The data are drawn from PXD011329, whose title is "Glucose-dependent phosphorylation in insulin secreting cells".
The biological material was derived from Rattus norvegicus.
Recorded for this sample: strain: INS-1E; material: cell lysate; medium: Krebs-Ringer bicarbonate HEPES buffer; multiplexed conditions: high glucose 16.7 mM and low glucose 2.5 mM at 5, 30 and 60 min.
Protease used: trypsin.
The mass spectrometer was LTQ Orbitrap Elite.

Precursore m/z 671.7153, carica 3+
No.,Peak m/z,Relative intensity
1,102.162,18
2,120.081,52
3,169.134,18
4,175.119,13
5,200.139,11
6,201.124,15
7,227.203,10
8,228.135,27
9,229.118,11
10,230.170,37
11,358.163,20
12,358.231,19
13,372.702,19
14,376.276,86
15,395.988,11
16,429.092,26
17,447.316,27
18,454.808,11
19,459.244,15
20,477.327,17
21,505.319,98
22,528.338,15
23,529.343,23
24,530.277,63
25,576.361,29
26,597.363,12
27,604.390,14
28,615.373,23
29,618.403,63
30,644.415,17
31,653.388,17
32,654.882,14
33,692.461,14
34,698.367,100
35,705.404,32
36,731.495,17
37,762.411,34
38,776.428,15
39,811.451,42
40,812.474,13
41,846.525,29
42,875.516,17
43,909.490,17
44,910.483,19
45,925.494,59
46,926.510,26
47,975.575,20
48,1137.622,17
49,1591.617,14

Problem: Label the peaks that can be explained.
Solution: y1 +K(tmt) = 376.28, y2 +E = 505.32, y3 +I = 618.40, y4 +L = 731.50, y5 +D = 846.53, b2 +(tmt)-DN = 459.24, b3 +A = 530.28, b5 +PA = 698.37, b6 +L = 811.45, b7 +N = 925.49, internal LN-CO = 200.14, internal DL-CO = 201.12, internal LN = 228.14, internal DL = 229.12, internal IED = 358.16, tag ion = 230.17

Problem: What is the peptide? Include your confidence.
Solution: (tmt)-DNAPALNIEDLIEK(tmt) [firm, 99%]

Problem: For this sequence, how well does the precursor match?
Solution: From the calculated m/z, 671.7138, an error of +2.2 ppm follows.

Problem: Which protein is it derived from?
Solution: Cellular inhibitor of PP2A (Cip2a, D3ZF50), residues 594 to 607 (other genes whose proteins hold it: 1).

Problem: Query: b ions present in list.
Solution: b2, b3, b5, b6 and b7.

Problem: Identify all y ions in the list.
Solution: y1, y2, y3, y4 and y5.